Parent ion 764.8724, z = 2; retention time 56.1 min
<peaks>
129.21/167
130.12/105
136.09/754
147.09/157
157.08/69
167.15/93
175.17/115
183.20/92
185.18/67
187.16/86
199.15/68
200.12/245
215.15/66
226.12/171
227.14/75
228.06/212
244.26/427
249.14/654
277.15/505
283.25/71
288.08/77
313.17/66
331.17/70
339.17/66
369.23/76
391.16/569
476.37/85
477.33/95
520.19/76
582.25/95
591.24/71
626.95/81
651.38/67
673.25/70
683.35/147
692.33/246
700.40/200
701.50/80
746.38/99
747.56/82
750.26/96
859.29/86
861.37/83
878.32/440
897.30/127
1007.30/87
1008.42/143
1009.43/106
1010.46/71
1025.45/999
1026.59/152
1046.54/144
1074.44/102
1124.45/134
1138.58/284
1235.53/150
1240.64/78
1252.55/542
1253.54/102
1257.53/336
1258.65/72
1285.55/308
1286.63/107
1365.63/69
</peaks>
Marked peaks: y(1) = 147.09 | y(2) = 244.26 | y(8) = 878.32 | y(9) = 1025.45 | y(10) = 1138.58 | y(11) = 1252.55 | y(11)++ = 626.95 | y(12)++ = 683.35 | b(2) = 277.15 | b(3) = 391.16 | b(5) = 651.38 | b(7) = 859.29 | b(9) = 1074.44 | b(11) = 1285.55 | y(2)-H2O = 226.12 | y(8)-NH3 = 861.37 | y(9)-NH3 = 1008.42 | y(11)-NH3 = 1235.53 | a(2) = 249.14 | a(11) = 1257.53 | y(9)-NH3 iso1 = 1009.43 | y(9) iso1 = 1026.59 | y(11) iso1 = 1253.54 | b(11) iso1 = 1286.63
Leading candidate: YLNIFGESQPNPK, carrying a sodium ion in place of a proton (+21.982 Da) at an undetermined site
Confidence in the match: probable
Not ruled out: n/a
Source protein: Electrogenic aspartate/glutamate antiporter SLC25A13, mitochondrial (SLC25A13, Q9UJS0) | Position in protein: 44-56

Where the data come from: This sample is of Homo sapiens origin. Digestion: trypsin. The mass spectrometer used was Q Exactive HF, with HCD as the fragmentation method. Expect fragment mass errors of up to 0.5 m/z.